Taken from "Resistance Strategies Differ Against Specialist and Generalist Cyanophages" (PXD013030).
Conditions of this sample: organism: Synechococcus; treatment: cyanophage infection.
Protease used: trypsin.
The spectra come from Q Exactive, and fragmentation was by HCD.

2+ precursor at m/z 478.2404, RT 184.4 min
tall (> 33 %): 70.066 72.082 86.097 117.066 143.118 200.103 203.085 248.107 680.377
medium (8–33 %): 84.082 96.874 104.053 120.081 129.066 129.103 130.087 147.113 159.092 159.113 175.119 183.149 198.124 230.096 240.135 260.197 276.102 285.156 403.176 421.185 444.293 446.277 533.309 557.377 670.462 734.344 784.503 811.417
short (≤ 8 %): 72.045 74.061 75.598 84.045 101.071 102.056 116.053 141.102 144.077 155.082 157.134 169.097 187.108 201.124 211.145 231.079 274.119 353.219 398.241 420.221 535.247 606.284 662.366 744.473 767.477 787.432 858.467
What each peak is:
m/z 84.082: Imm-K-NH3
m/z 86.097: Imm-L/I
m/z 104.053: Imm-M
m/z 117.066: a1
m/z 120.081: Imm-F
m/z 129.103: y1-H2O
m/z 130.087: y1-NH3
m/z 147.113: y1
m/z 159.092: Imm-W
m/z 248.107: a2
m/z 260.197: y2
m/z 276.102: b2
m/z 403.176: internal FSW-H2O
m/z 421.185: internal FSW
m/z 446.277: y3
m/z 533.309: y4
m/z 662.366: y5-H2O
m/z 680.377: y5
m/z 811.417: y6
Peptide call: [Carbamidomethyl]-SMFSWLK (prob. 0.80) / anything else (prob. 0.20)